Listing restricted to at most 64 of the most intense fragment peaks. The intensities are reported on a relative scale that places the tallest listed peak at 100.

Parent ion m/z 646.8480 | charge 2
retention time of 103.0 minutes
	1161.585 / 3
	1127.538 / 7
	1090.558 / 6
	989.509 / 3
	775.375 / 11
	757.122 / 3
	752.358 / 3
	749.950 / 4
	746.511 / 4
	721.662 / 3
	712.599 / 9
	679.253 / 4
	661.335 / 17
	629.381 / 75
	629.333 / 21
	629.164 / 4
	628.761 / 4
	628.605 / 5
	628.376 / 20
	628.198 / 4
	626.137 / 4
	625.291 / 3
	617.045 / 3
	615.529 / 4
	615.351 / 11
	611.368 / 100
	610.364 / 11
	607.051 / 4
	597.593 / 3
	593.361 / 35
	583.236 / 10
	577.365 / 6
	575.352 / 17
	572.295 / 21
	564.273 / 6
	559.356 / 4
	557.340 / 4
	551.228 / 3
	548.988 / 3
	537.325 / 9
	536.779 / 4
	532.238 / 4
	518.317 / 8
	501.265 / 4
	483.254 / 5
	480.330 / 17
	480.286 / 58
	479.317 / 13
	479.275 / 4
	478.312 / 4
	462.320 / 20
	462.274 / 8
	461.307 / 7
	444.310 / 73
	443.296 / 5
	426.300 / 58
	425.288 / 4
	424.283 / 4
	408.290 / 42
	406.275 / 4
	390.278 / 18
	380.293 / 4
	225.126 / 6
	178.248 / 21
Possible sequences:
* FLWDVNTLTAL (90%)
Molecular formula: C62H93N13O17
Calculated monoisotopic mass: 1291.6812 Da
Explained intensity: 6%
Bond coverage: 5 of 10
Protein: WD repeat-containing protein 48 (WDR48, Q8TAF3)
Residues: 142-152
Assigned peaks: y5+ (518.317), b5+ (661.335), b6+ (775.375), b8+ (989.509), b9+ (1090.558), b10+ (1161.585)

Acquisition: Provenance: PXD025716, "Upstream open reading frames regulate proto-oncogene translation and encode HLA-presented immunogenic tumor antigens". The sample material stems from Homo sapiens. Immunopeptidome study searching for HLA class I ligands derived from upstream open reading frames (uORFs) in malignant and benign tissues to find tumor-associated antigens. This deposit holds only benign CD34-enriched hematopoietic progenitor cells from five donors, each measured in 3 to 5 technical replicate injections. Sample details: material: CD34-enriched hematopoietic progenitor cells from mobilized blood; clinical group: benign (no hematological malignancy); extract: HLA class I peptides (W6/32 immunoaffinity); method: nano-LC-MS/MS, Orbitrap Fusion Lumos, CID, positive. The peptides went into the measurement without being digested by a protease. Fragmentation | CID.